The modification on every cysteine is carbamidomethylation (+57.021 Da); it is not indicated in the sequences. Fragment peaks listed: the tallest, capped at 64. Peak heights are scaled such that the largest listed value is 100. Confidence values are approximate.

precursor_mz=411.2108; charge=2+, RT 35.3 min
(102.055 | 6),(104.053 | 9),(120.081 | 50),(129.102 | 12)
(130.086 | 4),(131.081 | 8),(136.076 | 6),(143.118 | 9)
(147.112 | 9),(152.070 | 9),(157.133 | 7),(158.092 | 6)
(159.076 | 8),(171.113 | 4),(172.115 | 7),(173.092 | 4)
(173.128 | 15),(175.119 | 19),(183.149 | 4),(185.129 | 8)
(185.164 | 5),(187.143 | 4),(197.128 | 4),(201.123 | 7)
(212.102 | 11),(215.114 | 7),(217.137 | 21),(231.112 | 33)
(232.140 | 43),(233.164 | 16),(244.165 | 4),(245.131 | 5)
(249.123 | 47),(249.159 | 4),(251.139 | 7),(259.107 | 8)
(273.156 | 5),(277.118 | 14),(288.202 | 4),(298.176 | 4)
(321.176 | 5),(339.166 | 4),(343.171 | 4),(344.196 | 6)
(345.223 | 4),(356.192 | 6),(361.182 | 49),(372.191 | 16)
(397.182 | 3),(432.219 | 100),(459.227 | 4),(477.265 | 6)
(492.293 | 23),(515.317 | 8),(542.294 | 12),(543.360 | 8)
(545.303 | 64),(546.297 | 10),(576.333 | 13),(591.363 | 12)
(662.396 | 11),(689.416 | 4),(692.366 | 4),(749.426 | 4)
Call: EFLAEGR
Chance of being right: 0.99
Modified residues: none
Molecular formula: C36H56N10O12
Theoretical neutral mass: 820.4079 Da
Precursor mass error: -1.1 ppm
Intensity explained: 55%
Cleavages seen: 6 of 6
Observed mass: 820.407 Da
Peaks accounted for:
(102.055 | 6) a1+,(104.053 | 9) none,(120.081 | 50) F immonium,(129.102 | 12) none
(130.086 | 4) none,(131.081 | 8) none,(136.076 | 6) none,(143.118 | 9) none
(147.112 | 9) none,(152.070 | 9) none,(157.133 | 7) internal LA-CO,(158.092 | 6) y1-NH3+
(159.076 | 8) none,(171.113 | 4) none,(172.115 | 7) none,(173.092 | 4) none
(173.128 | 15) none,(175.119 | 19) y1+,(183.149 | 4) none,(185.129 | 8) internal LA
(185.164 | 5) none,(187.143 | 4) none,(197.128 | 4) none,(201.123 | 7) none
(212.102 | 11) none,(215.114 | 7) y2-NH3+,(217.137 | 21) none,(231.112 | 33) none
(232.140 | 43) y2+,(233.164 | 16) none,(244.165 | 4) none,(245.131 | 5) none
(249.123 | 47) a2+,(249.159 | 4) none,(251.139 | 7) none,(259.107 | 8) b2-H2O+
(273.156 | 5) y5++,(277.118 | 14) b2+,(288.202 | 4) none,(298.176 | 4) none
(321.176 | 5) none,(339.166 | 4) none,(343.171 | 4) y3-H2O+,(344.196 | 6) none
(345.223 | 4) none,(356.192 | 6) none,(361.182 | 49) y3+,(372.191 | 16) b3-H2O+
(397.182 | 3) none,(432.219 | 100) y4+,(459.227 | 4) none,(477.265 | 6) none
(492.293 | 23) none,(515.317 | 8) none,(542.294 | 12) none,(543.360 | 8) none
(545.303 | 64) y5+,(546.297 | 10) none,(576.333 | 13) none,(591.363 | 12) none
(662.396 | 11) none,(689.416 | 4) none,(692.366 | 4) y6+,(749.426 | 4) none
Another precursor seems to contribute: MLVGVSSK (2+), giving y1+ 147.112, b2+ 245.131, y3+ 321.176, y5+ 477.265, y6+ 576.333, y7+ 689.416

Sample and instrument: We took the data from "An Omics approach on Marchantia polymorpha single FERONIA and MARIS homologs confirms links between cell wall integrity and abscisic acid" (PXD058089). The sample was sourced from Marchantia polymorpha. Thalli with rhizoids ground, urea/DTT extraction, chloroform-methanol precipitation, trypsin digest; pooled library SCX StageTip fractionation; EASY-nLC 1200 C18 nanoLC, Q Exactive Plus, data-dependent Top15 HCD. Recorded for this sample: run type: fraction series; material: thallus with rhizoids; pooled conditions: Tak-1, Tak-2, Mpfer-1, Mpmri-1; extract: strong cation exchange fractionation; fraction: SCX fraction 6. Protein digestion was performed with trypsin. The fragmentation method was HCD, and the measurements were made on Q Exactive Plus.